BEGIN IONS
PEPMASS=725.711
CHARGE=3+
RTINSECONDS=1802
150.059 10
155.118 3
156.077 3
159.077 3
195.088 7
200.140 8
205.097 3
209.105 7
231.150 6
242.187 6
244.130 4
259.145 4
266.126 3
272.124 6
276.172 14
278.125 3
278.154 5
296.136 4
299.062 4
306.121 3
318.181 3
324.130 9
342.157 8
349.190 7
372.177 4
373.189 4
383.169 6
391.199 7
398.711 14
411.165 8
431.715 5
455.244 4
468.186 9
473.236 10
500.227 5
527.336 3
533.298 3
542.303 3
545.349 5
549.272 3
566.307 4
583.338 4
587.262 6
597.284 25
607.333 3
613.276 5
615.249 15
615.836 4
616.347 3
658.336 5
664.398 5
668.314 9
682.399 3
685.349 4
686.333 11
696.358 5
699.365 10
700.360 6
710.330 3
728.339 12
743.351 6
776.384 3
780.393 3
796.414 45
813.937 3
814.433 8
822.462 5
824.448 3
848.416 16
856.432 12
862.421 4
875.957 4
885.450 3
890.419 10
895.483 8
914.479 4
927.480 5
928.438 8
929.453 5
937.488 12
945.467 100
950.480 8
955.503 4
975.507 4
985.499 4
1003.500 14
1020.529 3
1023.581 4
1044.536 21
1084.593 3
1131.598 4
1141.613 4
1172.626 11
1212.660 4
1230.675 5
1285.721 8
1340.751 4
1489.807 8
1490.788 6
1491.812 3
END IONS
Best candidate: FKDSAHGFLKVPPRMDAKM (99%)
Molecular formula: C98H155N27O25S2
Monoisotopic mass: 2174.1129 Da
Bond coverage: 13 of 18
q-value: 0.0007
Organism: Homo sapiens
Order taken from the database: F1-K2, S4-A5, P13-D16
Peak identities: 150.059 y1, 159.077 internal SA, 195.088 internal HG, 200.140 internal AK, 205.097 internal GF, 209.105 internal AH, 242.187 internal LK, 244.130 internal KD, 259.145 b2-NH3, 266.126 internal AHG, 276.172 b2, 278.125 internal SAH-H2O, 278.154 y2, 296.136 internal SAH, 318.181 internal GFL, 342.157 internal HGF, 349.190 y3, 372.177 b7^2, 373.189 b3-H2O, 391.199 b3, 411.165 internal DSAH, 455.244 internal HGFL, 473.236 y8^2, 500.227 internal PRMD, 549.272 b5, 566.307 b10^2, 597.284 internal PPRMD, 615.836 b11^2, 658.336 a6, 668.314 b6-H2O, 686.333 b6, 699.365 internal PRMDAK, 743.351 b7, 813.937 y14^2, 848.416 y7, 862.421 a8, 890.419 b8, 928.438 y8-NH3, 945.467 y8, 950.480 y17^2, 975.507 a9, 985.499 b9-H2O, 1003.500 b9, 1044.536 y9, 1131.598 b10, 1172.626 y10, 1212.660 b11-H2O, 1230.675 b11, 1285.721 y11, 1489.807 y13

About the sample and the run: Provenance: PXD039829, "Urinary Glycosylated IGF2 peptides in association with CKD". Organism: Homo sapiens. Sample details: material: urine; method: CE-MS/MS, Orbitrap Velos, positive mode, HCD. Which protease was used? None; the peptides were measured undigested.